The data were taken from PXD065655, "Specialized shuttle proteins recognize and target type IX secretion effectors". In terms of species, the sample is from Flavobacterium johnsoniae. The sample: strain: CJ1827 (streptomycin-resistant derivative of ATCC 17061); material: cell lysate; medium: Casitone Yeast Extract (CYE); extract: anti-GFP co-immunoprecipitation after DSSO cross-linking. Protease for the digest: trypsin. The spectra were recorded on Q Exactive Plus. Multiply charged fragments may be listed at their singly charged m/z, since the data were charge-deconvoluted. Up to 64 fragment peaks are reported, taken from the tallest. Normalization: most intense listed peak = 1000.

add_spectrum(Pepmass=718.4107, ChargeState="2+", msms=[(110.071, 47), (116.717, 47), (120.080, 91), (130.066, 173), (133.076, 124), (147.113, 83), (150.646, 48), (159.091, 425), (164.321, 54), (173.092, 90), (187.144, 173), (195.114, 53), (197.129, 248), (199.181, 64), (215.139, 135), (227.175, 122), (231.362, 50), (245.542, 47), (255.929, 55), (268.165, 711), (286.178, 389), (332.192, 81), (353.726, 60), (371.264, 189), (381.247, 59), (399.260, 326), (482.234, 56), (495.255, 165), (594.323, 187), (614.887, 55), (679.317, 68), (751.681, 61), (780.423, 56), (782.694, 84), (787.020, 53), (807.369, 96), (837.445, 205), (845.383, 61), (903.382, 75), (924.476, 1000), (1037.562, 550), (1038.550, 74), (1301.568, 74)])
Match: ITALLSGSVVYNAK
Confidence: confident
Chemical formula: C65H110N16O20
Calculated mass: 1434.8082 Da
Mass error: -1.0 ppm
Matched intensity: 70%
Source protein: Periplasmic chaperone PpiD (SAMN05444388_101527, A0A1M6QR55)
Residues: 253-266
Protein's organism: Flavobacterium johnsoniae
Observed mass: 1434.807 Da
Stretches of unproven order: I1-T2, S8-V9, N12-A13
Peak annotations:
- y1, 147.113
- int TA, 173.092
- a2, 187.144
- b2-H2O, 197.129
- int LL-CO, 199.181
- b2, 215.139
- int LL, 227.175
- b3-H2O, 268.165
- b3, 286.178
- y3, 332.192
- a4, 371.264
- b4-H2O, 381.247
- b4, 399.260
- y4, 495.255
- y5, 594.323
- y7, 780.423
- y8, 837.445
- y9, 924.476
- y10, 1037.562